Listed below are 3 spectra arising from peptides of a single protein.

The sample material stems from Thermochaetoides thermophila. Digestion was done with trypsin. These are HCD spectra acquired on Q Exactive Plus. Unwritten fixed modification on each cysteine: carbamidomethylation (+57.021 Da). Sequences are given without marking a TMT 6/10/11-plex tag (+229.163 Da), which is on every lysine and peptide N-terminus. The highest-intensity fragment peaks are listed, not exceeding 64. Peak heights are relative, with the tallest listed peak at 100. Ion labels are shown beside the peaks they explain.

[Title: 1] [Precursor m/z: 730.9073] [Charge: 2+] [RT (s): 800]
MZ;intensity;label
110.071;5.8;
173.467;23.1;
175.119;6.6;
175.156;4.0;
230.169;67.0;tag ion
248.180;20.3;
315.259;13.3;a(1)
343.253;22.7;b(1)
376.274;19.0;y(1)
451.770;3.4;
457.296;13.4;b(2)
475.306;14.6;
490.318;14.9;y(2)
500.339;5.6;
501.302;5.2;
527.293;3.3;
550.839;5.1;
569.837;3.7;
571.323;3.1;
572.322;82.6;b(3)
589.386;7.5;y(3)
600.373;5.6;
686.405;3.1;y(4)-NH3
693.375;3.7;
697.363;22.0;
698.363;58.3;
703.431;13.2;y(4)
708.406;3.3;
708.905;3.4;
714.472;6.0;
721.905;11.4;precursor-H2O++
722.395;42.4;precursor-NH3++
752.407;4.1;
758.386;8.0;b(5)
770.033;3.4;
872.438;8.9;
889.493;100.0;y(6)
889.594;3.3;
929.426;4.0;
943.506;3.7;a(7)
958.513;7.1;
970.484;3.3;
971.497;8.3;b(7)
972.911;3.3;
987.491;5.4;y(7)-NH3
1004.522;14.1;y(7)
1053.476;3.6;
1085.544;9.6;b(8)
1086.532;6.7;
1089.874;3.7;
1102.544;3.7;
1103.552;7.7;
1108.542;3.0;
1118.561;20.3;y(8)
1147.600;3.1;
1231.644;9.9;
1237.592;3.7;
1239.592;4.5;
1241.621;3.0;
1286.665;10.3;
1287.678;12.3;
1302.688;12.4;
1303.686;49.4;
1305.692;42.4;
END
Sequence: LNN[+0.9840]GENVNK, secure, 99%

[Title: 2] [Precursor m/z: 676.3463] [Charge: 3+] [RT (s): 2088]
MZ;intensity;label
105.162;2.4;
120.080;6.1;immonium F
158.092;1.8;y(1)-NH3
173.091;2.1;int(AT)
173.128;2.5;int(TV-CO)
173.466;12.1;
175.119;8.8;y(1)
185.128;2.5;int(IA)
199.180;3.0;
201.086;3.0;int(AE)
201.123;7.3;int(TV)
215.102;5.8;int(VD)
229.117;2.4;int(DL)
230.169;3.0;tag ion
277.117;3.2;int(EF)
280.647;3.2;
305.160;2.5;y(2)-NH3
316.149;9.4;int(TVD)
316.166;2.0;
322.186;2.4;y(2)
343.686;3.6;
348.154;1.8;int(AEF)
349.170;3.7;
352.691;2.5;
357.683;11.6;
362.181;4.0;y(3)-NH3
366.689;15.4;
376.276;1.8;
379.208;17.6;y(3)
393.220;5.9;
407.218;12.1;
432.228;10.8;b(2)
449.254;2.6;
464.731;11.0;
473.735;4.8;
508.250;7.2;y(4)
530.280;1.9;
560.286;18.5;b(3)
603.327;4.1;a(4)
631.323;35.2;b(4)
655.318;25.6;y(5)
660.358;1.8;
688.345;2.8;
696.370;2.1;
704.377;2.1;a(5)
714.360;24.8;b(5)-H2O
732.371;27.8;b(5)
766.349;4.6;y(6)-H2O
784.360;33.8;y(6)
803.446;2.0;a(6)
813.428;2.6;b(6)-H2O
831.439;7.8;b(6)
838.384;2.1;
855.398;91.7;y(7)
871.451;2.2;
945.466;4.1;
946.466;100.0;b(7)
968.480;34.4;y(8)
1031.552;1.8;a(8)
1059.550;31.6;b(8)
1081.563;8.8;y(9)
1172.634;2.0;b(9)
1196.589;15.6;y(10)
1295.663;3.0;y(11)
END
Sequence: SN[+0.9840]QATVDLIAEFEGFR, probable, 95%

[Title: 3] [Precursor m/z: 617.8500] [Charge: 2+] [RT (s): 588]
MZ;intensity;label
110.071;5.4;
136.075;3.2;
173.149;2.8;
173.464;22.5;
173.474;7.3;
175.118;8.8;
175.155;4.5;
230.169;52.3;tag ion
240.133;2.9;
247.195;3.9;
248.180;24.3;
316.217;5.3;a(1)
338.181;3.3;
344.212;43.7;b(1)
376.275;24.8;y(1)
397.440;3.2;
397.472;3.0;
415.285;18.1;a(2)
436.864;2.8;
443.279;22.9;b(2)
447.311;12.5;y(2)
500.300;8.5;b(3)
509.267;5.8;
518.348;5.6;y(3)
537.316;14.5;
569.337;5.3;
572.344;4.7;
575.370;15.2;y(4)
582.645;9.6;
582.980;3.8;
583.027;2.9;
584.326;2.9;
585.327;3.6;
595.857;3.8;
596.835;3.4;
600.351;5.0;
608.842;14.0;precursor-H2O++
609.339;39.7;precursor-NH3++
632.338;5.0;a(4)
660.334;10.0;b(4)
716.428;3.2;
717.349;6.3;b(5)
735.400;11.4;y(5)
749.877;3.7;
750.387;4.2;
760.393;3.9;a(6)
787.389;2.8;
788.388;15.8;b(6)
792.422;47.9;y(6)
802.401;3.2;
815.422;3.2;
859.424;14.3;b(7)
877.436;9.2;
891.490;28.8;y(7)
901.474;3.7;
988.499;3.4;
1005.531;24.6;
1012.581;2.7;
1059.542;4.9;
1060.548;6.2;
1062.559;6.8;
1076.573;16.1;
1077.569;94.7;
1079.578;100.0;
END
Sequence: NVGCGAAK, secure, 99%

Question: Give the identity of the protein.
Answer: SH3b domain-containing protein (CTHT_0004310, G0RZV2, Chaetomium thermophilum).

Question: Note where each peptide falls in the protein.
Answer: SNQATVDLIAEFEGFR (104-119), NVGCGAAK (196-203), LNNGENVNK (211-219).

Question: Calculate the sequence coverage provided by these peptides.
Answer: covered=33; length=263 residues; coverage=13%